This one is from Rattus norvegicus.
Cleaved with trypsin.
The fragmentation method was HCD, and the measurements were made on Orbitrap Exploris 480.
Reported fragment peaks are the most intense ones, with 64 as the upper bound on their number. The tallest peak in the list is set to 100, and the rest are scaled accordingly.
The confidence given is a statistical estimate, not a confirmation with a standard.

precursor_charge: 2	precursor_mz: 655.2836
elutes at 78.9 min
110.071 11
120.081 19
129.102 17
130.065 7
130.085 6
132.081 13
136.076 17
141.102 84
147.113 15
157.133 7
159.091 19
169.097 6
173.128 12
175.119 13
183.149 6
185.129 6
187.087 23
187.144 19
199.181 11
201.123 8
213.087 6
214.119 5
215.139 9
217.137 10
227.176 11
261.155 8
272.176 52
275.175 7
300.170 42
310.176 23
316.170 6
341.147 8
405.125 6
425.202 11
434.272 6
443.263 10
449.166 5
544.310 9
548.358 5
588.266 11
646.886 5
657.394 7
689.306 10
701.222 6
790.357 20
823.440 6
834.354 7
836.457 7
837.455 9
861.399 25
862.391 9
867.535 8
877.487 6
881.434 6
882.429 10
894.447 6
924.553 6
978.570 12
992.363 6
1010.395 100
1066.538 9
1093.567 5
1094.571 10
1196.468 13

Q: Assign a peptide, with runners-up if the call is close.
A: LWC(+45.99)ATTYDYK (99%)

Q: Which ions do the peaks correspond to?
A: 129.102 [y1-H2O]; 130.085 [y1-NH3]; 136.076 [imm(Y)]; 147.113 [y1]; 159.091 [imm(W)]; 272.176 [a2]; 300.170 [b2]; 310.176 [y2]; 425.202 [y3]; 449.166 [b3]; 588.266 [y4]; 689.306 [y5]; 790.357 [y6]; 861.399 [y7]; 1010.395 [y8]; 1196.468 [y9]

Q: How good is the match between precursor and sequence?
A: The m/z should be 655.2832 in theory, so the error is +0.6 ppm.

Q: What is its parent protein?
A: Protein sel-1 homolog 1 (Sel1l, Q80Z70), residues 151 to 160 (other genes whose proteins hold it: 1).

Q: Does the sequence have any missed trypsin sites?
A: No missed cleavages.

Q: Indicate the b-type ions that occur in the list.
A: b2 and b3.